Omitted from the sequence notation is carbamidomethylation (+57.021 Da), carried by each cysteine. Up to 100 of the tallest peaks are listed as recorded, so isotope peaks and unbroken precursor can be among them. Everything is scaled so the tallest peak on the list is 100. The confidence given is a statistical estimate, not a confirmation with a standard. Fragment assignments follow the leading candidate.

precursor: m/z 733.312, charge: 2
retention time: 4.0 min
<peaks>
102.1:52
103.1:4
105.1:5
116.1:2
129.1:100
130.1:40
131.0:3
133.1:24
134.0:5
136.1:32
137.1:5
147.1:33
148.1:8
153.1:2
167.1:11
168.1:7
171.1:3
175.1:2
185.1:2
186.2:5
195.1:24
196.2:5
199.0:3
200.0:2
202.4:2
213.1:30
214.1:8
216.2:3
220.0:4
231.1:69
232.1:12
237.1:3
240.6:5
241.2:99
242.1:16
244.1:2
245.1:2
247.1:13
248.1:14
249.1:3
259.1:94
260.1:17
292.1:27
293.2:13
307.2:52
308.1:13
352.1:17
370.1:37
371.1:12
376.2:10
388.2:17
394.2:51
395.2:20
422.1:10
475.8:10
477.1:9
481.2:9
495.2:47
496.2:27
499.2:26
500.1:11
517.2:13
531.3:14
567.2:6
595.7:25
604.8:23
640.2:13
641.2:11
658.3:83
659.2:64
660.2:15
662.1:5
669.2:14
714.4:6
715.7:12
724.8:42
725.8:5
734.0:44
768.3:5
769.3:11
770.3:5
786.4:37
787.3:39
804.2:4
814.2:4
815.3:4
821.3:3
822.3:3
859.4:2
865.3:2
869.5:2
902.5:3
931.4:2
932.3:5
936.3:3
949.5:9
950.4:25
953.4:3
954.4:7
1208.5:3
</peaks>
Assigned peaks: 147.1: y1 +K, 307.2: y2 +C, 394.2: y3 +S, 495.2: y4 +T, 658.3: y5 +Y, 786.4: y6 +K, 949.5: y7 +Y, 259.1: b2 +EE, 388.2: b3 +E, 517.2: b4 +E, 129.1: y1-H2O, 376.2: y3-H2O, 640.2: y5-H2O, 769.3: y6-NH3, 931.4: y7-H2O, 370.1: b3-H2O, 499.2: b4-H2O, 953.4: b7-H2O, 954.4: b7-NH3, 102.1: a1, 231.1: a2, 477.1: y4-H2O or b7-H2O++, 136.1: Imm-Y, 371.1: b3-H2O isotope, 500.1: b4-H2O isotope, 770.3: y6-NH3 isotope
Ranking:
1) EEEEYKYTSCK: 0.99
Molecular formula: C62H92N14O25S | Intensity explained: 47% | Backbone bonds with an ion: 9 of 10 | Observed mass: 1464.609 Da | Order not shown by the fragments: none

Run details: The proteins were cleaved with trypsin. The instrument was Orbitrap Fusion Lumos. Expect fragment mass errors of up to 0.5 m/z.